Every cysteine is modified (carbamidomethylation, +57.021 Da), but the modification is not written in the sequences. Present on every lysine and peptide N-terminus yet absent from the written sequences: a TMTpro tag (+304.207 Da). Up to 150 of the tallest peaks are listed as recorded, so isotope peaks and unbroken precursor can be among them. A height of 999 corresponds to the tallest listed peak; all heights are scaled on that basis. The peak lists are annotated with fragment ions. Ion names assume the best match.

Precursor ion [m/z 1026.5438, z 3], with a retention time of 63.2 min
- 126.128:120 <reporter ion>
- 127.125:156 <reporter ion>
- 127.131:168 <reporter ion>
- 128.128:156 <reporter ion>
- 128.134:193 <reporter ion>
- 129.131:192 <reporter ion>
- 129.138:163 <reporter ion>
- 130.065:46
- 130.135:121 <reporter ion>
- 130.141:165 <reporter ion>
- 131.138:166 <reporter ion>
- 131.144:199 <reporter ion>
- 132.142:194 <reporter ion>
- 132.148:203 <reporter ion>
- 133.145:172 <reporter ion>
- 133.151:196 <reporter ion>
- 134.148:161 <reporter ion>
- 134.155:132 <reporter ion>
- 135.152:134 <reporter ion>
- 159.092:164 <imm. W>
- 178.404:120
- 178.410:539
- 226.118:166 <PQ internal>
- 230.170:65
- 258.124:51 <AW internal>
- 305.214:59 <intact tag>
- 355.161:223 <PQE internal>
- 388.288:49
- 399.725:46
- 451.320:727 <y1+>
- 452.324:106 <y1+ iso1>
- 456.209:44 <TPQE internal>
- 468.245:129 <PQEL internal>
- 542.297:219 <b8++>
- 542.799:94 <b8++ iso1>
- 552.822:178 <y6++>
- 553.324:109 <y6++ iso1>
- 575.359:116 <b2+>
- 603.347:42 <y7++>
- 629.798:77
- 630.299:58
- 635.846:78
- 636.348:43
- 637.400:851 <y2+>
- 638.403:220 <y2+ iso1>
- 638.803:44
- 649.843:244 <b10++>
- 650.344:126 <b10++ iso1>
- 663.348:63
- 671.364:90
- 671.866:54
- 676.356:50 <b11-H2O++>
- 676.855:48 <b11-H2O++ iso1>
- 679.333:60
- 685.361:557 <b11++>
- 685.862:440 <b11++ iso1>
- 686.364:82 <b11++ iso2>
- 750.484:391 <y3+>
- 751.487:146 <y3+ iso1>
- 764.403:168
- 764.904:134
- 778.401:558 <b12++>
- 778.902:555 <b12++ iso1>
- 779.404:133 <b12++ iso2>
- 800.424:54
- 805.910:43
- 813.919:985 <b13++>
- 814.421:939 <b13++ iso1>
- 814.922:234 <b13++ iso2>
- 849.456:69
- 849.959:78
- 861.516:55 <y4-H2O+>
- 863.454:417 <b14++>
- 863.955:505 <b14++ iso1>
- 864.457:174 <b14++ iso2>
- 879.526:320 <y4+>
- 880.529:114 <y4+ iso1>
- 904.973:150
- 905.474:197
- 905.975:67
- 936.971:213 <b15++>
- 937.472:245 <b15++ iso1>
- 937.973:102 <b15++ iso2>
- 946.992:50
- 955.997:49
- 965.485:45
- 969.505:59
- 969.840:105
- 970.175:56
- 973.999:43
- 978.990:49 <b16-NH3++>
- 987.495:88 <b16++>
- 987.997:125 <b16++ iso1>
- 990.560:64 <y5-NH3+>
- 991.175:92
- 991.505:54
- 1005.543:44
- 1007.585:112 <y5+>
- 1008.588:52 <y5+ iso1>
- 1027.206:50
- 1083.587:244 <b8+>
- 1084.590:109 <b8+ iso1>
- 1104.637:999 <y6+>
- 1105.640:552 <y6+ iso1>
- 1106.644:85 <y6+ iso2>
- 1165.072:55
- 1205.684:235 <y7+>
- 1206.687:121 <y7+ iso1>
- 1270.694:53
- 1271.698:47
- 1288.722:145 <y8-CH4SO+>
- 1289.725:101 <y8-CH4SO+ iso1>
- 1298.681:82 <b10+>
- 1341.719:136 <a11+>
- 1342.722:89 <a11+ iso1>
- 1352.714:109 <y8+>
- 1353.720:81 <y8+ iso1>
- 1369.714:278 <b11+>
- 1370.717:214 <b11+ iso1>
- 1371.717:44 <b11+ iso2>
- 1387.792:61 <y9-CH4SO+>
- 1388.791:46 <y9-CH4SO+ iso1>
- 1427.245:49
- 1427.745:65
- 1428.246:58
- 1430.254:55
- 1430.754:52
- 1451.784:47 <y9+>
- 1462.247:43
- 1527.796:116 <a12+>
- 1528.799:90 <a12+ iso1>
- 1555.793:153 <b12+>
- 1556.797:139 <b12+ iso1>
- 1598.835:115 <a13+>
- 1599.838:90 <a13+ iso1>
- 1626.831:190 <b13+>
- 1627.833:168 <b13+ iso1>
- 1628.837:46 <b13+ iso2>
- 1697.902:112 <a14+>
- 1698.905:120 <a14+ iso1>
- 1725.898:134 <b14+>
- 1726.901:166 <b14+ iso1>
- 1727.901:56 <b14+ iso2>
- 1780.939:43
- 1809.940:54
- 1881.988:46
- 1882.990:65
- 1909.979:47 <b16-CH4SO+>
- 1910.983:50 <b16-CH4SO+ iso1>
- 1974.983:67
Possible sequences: {"NRPPGAADNTAWAVM(ox)TPQELWK": "99%"}
Molecular formula: C125[13C]14H215N33[15N]4O39S
Calculated mass: 3076.6050 Da
Mass error: +1.5 ppm
Share of listed intensity explained: 84%
Bonds covered: 14 of 21
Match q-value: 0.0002
Protein match: Clustered mitochondria protein homolog (CLUH, O75153)
Organism: Homo sapiens
Stretches of unproven order: N1-R2, P3-D8, N9-T10

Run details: This sample is of Homo sapiens origin. The enzyme used for digestion was trypsin. MS/MS on Orbitrap Fusion Lumos, fragmentation by HCD.